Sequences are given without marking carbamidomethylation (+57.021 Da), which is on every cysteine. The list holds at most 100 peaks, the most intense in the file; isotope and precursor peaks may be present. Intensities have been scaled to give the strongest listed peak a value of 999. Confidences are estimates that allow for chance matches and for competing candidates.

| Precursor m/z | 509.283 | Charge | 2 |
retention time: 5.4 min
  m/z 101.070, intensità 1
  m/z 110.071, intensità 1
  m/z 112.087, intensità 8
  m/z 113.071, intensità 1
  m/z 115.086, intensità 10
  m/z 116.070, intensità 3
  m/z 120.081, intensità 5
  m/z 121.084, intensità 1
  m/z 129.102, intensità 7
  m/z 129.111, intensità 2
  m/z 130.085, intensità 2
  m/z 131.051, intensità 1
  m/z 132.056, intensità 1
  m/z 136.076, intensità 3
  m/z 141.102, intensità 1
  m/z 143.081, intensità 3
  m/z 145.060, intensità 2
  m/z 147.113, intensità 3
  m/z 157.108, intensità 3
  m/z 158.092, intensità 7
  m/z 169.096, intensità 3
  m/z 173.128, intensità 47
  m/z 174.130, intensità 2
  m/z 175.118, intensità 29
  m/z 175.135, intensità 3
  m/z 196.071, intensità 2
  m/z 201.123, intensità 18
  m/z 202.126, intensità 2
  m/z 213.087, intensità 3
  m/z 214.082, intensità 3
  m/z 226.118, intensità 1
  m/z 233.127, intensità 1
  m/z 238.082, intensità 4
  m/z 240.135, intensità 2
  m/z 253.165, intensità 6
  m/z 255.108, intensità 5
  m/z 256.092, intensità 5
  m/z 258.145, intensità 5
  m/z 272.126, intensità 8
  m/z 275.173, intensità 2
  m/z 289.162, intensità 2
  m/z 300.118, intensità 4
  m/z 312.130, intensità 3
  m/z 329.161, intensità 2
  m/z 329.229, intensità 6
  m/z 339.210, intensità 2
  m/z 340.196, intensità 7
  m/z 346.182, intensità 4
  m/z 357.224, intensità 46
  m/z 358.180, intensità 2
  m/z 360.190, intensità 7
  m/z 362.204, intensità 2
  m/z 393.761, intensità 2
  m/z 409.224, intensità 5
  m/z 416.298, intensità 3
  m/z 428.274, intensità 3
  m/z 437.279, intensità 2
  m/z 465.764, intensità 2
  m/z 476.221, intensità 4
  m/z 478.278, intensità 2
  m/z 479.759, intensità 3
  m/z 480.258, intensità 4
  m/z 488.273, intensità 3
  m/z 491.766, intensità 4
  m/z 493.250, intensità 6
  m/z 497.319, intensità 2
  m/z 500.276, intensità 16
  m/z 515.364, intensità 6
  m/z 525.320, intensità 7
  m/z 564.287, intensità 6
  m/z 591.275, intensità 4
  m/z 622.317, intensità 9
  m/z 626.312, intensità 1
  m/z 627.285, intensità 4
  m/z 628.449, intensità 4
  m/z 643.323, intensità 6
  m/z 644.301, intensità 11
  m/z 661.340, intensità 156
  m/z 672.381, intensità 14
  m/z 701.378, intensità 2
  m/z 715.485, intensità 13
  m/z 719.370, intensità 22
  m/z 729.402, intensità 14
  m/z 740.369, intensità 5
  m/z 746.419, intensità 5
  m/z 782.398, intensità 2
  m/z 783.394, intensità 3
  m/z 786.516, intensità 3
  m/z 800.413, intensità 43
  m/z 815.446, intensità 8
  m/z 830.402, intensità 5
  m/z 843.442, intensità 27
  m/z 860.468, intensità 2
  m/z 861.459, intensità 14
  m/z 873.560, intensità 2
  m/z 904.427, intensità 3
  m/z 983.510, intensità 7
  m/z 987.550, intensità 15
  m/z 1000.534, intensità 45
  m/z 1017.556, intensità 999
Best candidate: SLRPAFGNR
Certainty: 0.99
Theoretical neutral mass: 1016.5516 Da
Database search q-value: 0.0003
Neutral mass: 1016.551 Da
Order taken from the database: none
Interpreted peaks: 1017.56 -> parent+; 661.34 -> y6+; 173.13 -> a2+; 357.22 -> b3+; 800.41 -> y7-NH3+; 175.12 -> y1+; 843.44 -> b8+; 201.12 -> b2+; 500.28 -> parent-H2O++; 729.40 -> b7+; 672.38 -> b6+; 112.09 -> Imm-R-NH3; 815.45 -> a8+; 340.20 -> b3-NH3+; 158.09 -> y1-NH3+; 329.23 -> a3+; 493.25 -> y4+; 564.29 -> y5+; 120.08 -> Imm-F; 409.22 -> y7++; 346.18 -> y3+; 476.22 -> y4-NH3+; 157.11 -> y1-H2O+; 289.16 -> y2+; 465.76 -> y8++; 339.21 -> b3-H2O+; 174.13 -> a2+ M+1; 202.13 -> b2+ M+1; 129.11 -> Imm-R; 121.08 -> Imm-F M+1

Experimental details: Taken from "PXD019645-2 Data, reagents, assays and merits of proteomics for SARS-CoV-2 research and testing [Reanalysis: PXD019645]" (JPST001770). The peptides result from digestion with trypsin. Instrument | Orbitrap Fusion Lumos.